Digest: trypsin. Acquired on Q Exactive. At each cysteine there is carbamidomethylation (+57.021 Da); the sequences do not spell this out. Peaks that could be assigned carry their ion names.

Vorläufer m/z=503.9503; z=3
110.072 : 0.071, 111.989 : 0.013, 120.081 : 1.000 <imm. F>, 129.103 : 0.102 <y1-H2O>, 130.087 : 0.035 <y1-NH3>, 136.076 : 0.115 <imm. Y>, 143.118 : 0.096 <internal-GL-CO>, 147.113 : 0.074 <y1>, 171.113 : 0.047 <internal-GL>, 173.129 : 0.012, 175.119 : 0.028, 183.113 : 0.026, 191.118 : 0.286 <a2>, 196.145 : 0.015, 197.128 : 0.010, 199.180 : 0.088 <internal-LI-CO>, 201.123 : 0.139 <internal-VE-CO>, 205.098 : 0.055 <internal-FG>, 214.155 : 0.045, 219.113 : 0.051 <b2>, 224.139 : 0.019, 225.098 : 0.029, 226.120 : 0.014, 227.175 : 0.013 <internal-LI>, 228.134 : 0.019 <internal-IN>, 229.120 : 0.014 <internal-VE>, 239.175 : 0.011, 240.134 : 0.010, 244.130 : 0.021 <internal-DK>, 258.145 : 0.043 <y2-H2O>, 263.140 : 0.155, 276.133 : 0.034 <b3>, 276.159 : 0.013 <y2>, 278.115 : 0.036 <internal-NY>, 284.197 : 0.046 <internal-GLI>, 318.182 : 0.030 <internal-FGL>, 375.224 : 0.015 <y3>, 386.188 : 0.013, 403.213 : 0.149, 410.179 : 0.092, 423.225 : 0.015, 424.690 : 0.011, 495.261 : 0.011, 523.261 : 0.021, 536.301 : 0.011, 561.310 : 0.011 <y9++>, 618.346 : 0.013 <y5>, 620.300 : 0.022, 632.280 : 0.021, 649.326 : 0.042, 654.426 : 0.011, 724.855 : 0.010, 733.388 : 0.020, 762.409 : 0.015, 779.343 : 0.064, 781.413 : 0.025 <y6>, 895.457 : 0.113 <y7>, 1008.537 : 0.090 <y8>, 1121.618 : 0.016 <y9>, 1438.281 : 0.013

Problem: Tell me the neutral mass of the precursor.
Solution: 1508.829 Da, calculated as (m/z − 1.00728) × 3.

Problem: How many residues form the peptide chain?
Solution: 13 residues.

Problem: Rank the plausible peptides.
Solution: AFGLIINYDKVEK (99%)

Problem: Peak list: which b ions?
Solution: b2 and b3.

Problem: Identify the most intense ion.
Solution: The signal at m/z 120.081 corresponds to imm. F, namely the immonium ion of phenylalanine.

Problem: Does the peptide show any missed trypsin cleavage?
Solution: 1 (after K10).

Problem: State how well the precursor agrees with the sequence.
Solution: m/z (calc) = 503.9486; error = +3.4 ppm.